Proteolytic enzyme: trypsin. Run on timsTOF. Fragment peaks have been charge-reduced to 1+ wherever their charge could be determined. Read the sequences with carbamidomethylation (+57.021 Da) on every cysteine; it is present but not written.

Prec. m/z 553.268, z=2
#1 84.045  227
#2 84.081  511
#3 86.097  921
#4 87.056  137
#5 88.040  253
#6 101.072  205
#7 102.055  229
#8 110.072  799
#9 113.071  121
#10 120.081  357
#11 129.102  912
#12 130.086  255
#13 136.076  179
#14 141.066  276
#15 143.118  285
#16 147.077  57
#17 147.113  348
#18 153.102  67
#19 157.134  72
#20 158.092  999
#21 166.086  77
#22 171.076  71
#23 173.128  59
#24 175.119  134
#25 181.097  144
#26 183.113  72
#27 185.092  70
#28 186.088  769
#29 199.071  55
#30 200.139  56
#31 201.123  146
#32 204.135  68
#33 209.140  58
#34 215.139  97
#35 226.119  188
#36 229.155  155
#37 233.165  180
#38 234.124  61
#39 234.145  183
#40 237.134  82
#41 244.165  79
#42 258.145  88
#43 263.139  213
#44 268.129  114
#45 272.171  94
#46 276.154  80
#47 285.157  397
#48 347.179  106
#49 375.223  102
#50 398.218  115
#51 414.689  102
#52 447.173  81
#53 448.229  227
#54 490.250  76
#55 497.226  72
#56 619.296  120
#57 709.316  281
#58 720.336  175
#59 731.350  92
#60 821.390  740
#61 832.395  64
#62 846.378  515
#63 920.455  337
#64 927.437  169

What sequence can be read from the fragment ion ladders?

Precursor (2+) at m/z 553.268: neutral mass 1104.521 Da.

The y ions, taken from the C-terminus, build up from water plus a proton (19.018):
y1 147.113: +128.095 = K
y2 276.154: +129.041 = E
y3 375.223: +99.069 = V
y4 490.250: +115.027 = D
y5 619.296: +129.046 = E
y6 720.336: +101.040 = T
y7 821.390: +101.054 = T
y8 920.455: +99.065 = V
Final y -> MH+: 185.07 = maybe A + N, or G + Q; order not shown

b series, N-terminal residue first, counted from a proton (1.007):
b2 186.088: +185.081 = maybe A + N, or G + Q; order not shown
b3 285.157: +99.069 = V

Result: <185.081>VTTEDVEK, incomplete where a mass is shown.

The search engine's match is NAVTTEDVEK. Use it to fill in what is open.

185.081: NA, 185.080 by calculation
Total: 1104.530 Da calculated, 1104.521 Da from the precursor.

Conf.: 90%
Peak assignments: 158.092 a2, 129.102 y1-H2O, 186.088 b2, 821.390 y7, 84.081 imm. K-NH3, 285.157 b3, 147.113 y1, 920.455 y8, 130.086 y1-NH3, 88.040 imm. D, 102.055 imm. E, 84.045 imm. E-H2O, 720.336 y6, 87.056 a1, 619.296 y5, 268.129 b3-NH3, 375.223 y3, 258.145 y2-H2O, 447.173 int. TTED, 276.154 y2, 490.250 y4